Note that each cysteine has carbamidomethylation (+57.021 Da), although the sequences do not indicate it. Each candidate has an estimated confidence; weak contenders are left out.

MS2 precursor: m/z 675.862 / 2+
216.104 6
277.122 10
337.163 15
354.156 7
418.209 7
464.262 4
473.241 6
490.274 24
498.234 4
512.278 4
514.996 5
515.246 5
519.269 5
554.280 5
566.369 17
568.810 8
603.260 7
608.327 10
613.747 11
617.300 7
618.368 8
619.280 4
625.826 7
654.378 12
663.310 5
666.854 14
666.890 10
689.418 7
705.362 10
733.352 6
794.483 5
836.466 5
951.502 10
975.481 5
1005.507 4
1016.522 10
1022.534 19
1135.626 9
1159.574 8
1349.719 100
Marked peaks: 490.274 -> y4, 618.368 -> y5, 689.418 -> y6, 836.466 -> y7, 951.502 -> y8, 1022.534 -> y9, 1135.626 -> y10, 515.246 -> b5, 733.352 -> b7, 1005.507 -> y9-NH3, 1159.574 -> b11-NH3, 666.854 -> p-H2O++
Best candidate: TNIADFAKPFAR
Chance of being right: 99%
Modified residues: none | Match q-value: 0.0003 | Taxon: Chlamydomonas reinhardtii | Precursor neutral mass: 1349.709 Da

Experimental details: Species: Chlamydomonas reinhardtii. Conditions of this sample: material: purified mitochondria; extract: immunoprecipitation eluate. The proteins had been digested by trypsin. Instrument | Q Exactive.